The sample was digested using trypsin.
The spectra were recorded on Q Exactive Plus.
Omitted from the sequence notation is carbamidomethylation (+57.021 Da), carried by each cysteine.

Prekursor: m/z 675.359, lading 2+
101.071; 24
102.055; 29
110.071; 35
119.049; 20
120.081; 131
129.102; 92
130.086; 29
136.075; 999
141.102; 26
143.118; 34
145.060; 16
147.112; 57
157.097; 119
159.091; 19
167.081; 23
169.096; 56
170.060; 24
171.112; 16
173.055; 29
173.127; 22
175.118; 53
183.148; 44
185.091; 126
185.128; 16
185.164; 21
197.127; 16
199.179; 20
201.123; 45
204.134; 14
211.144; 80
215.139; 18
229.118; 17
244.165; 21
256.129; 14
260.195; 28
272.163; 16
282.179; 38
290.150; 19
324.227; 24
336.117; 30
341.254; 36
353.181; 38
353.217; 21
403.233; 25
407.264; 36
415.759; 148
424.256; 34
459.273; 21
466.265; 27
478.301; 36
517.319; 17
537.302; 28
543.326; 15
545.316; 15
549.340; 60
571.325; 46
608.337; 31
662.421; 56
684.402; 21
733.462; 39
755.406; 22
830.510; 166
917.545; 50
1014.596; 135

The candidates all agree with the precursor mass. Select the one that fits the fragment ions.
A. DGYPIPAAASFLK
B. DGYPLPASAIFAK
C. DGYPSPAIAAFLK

The answer is C, DGYPSPAIAAFLK. Tally of matched b and y ions: 8 for A, 8 for B and 14 for C.

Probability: 99%
Peak annotations: 120.081 immonium F; 129.102 y1-H2O; 130.086 y1-NH3; 136.075 immonium Y; 141.102 int PA-CO; 145.060 a2; 147.112 y1; 157.097 int PS-CO; 167.081 int PS-H2O; 169.096 int PA; 173.055 b2; 185.091 int PS; 185.128 int AI; 256.129 int SPA; 260.195 y2; 282.179 int PAI; 290.150 int AAF; 336.117 b3; 353.181 int PSPA; 353.217 int PAIA; 403.233 int IAAF; 407.264 y3; 415.759 y8^2+; 424.256 int PAIAA; 459.273 y9^2+; 466.265 int PSPAI; 478.301 y4; 537.302 int PSPAIA; 549.340 y5; 571.325 int PAIAAF; 662.421 y6; 733.462 y7; 830.510 y8; 917.545 y9; 1014.596 y10